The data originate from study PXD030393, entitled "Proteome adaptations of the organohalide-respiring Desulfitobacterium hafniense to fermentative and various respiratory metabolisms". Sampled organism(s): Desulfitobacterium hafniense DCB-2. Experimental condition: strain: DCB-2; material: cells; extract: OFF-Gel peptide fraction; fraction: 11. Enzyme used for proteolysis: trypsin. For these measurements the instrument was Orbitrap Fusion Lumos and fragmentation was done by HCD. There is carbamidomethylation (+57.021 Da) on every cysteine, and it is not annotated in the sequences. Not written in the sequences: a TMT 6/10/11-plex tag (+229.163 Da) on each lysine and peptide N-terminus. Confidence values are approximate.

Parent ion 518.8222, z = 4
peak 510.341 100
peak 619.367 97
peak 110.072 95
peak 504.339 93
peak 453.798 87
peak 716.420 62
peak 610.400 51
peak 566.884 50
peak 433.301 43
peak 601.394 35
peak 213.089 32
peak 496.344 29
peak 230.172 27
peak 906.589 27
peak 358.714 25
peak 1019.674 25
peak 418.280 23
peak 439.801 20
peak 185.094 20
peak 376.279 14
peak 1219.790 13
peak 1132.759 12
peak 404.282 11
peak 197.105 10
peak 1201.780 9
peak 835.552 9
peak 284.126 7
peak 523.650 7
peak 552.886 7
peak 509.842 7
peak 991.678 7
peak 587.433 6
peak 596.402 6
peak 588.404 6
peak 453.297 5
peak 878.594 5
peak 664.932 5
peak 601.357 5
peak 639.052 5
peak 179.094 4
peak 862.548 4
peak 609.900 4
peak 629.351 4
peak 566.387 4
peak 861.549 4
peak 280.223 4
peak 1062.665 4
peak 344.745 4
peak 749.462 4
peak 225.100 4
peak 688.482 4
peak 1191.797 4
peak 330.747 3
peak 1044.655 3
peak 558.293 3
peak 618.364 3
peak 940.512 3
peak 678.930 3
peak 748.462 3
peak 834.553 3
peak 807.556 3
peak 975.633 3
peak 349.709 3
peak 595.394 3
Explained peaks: y(1) +K at 376.279 | y(2) +G at 433.301 | y(3) +A at 504.339 | y(4) +D at 619.367 | y(5) +P at 716.420 | y(5)(2+) at 358.714 | y(7) +SH at 940.512 | b(1) +K at 587.433 | b(2) +T at 688.482 | b(2)(2+) at 344.745 | b(3) +F at 835.552 | b(3)(2+) at 418.280 | b(4) +A at 906.589 | b(4)(2+) at 453.798 | b(5) +I at 1019.674 | b(5)(2+) at 510.341 | b(6) +I at 1132.759 | b(6)(2+) at 566.884 | b(7) +S at 1219.790 | b(7)(2+) at 610.400 | b(8)(2+) +H at 678.930 | b(10)(3+) +PD at 523.650 | y(4)-H2O at 601.357 | y(5)-H2O(2+) at 349.709 | b(7)-H2O at 1201.780 | b(7)-H2O(2+) at 601.394 | a(3) at 807.556 | a(4) at 878.594 | a(5) at 991.678 | a(7) at 1191.797 | int(PD-CO) at 185.094 | int(SH-CO) at 197.105 | int(PD) at 213.089 | int(SH) at 225.100 | int(PDA) at 284.126 | immonium H at 110.072 | tag ion at 230.172
Best match: KTFAIISHPDAGK
Probability: 99%
Other possibilities: none
Mods: only the fixed ones; Chemical formula: C87[13C]12H161N20[15N]3O24; Bonds covered: 12 of 12; Organism: Desulfitobacterium hafniense; Measured neutral mass: 2071.260 Da